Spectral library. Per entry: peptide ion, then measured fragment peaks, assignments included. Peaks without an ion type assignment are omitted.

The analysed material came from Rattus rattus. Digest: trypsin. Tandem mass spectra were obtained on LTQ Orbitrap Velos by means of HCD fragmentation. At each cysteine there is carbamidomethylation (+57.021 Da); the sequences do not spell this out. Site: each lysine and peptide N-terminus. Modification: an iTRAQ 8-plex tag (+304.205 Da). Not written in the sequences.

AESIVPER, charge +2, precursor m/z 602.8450
[102.055,6%] [imm E] [112.087,11%] [imm R-NH3] [157.107,5%] [y1-H2O]
[158.092,23%] [y1-NH3] [175.119,100%] [y1] [287.134,13%] [y2-NH3]
[305.209,6%] [tag ion] [376.247,26%] [b1] [384.188,47%] [y3-NH3]
[401.214,33%] [y3] [477.292,5%] [a2] [500.283,10%] [y4]
[505.289,20%] [b2] [564.326,8%] [a3] [574.310,18%] [b3-H2O]
[592.321,19%] [b3] [700.398,7%] [y6]
Reliability: very strong, 99%

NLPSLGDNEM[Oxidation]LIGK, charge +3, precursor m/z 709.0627
[102.055,5%] [imm E] [157.097,3%] [internal PS-CO] [167.082,6%] [internal PS-H2O]
[185.092,5%] [internal PS] [226.082,4%] [internal NE-H2O] [230.078,3%] [internal DN]
[244.093,6%] [internal NE] [259.075,7%] [internal EM[Oxidation]-H2O] [277.086,7%] [internal EM[Oxidation]]
[287.099,4%] [internal GDN] [305.210,7%] [tag ion] [373.119,4%] [internal NEM[Oxidation]-H2O]
[391.130,4%] [internal NEM[Oxidation]] [391.260,5%] [a1] [416.142,4%] [internal GDNE]
[419.253,100%] [b1] [451.316,14%] [y1] [470.226,8%] [internal PSLGD]
[504.343,36%] [a2] [508.338,70%] [y2] [532.337,81%] [b2]
[584.269,5%] [internal PSLGDN] [621.422,24%] [y3] [629.392,6%] [b3]
[698.415,12%] [b4-H2O] [716.423,16%] [b4] [734.506,8%] [y4]
[801.513,7%] [a5] [811.498,4%] [b5-H2O] [829.507,12%] [b5]
[886.534,6%] [b6] [1001.557,14%] [b7] [1115.601,5%] [b8]
Reliability: very strong, 99%

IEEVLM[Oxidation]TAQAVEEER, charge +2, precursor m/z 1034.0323
[101.071,16%] [imm Q] [102.055,18%] [imm E] [112.087,16%] [imm R-NH3]
[158.092,41%] [y1-NH3] [175.119,100%] [y1] [271.140,20%] [internal AQA]
[287.135,13%] [y2-NH3] [301.151,11%] [internal TAQ] [304.161,46%] [y2]
[305.209,23%] [tag ion] [358.160,13%] [internal EEV] [390.298,24%] [a1]
[418.294,60%] [b1] [433.203,15%] [y3] [547.336,42%] [b2]
[648.382,11%] [a3] [676.379,45%] [b3] [775.446,11%] [b4]
[931.447,15%] [y8]
Reliability: very strong, 99%

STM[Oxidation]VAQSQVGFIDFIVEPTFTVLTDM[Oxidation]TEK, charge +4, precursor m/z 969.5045
[101.071,19%] [imm Q] [318.181,14%] [internal GFI] [376.187,73%] [internal FID]
[392.242,14%] [b1] [405.720,84%] [y4-H2O++] [433.207,22%] [internal GFID]
[447.224,20%] [internal PTFT] [451.316,53%] [y1] [493.290,14%] [b2]
[580.354,21%] [y2] [640.325,93%] [b3] [681.404,30%] [y3]
[711.399,17%] [a4] [739.395,92%] [b4] [746.430,20%] [b5-CH4SO]
[764.444,23%] [y4-CH4SO] [810.432,100%] [b5] [828.439,16%] [y4]
[874.486,17%] [b6-CH4SO] [879.472,16%] [y5-CH4SO] [938.491,73%] [b6]
[943.465,19%] [y5] [980.518,26%] [y6-CH4SO] [1025.525,24%] [b7]
[1044.521,35%] [y6] [1093.602,22%] [y7-CH4SO] [1153.582,40%] [b8]
[1154.604,15%] [b8 isotope] [1157.601,23%] [y7] [1252.654,13%] [b9]
Reliability: very strong, 99%